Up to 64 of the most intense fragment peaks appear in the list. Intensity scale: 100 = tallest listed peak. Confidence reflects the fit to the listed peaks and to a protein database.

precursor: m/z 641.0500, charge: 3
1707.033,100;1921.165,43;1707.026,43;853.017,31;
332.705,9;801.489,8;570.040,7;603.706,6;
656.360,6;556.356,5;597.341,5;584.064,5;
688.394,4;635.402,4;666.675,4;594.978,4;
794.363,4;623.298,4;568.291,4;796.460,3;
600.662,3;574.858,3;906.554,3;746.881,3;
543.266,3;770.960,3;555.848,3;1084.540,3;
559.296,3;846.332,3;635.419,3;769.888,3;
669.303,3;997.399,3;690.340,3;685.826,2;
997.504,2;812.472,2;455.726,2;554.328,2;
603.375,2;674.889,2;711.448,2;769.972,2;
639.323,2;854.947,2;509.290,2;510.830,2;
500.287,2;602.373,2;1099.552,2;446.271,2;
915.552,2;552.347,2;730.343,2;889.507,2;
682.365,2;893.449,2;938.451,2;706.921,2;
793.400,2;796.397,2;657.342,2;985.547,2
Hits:
  ITPAKDGKPVLIELIDAK 60%
Peak identities: 1707.026 (y16); 688.394 (y6); 796.460 (y15-18^2+); 555.848 (y10^2+); 769.972 (y14^2+)

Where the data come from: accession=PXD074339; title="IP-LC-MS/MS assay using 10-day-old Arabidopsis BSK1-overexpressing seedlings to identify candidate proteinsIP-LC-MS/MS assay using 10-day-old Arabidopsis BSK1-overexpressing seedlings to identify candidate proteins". The sample was taken from Arabidopsis thaliana. Sample details: material: seedlings; time: 10 days; extract: anti-GFP immunoprecipitation. Proteolytic enzyme: trypsin. MS/MS on timsTOF Pro, fragmentation by CID.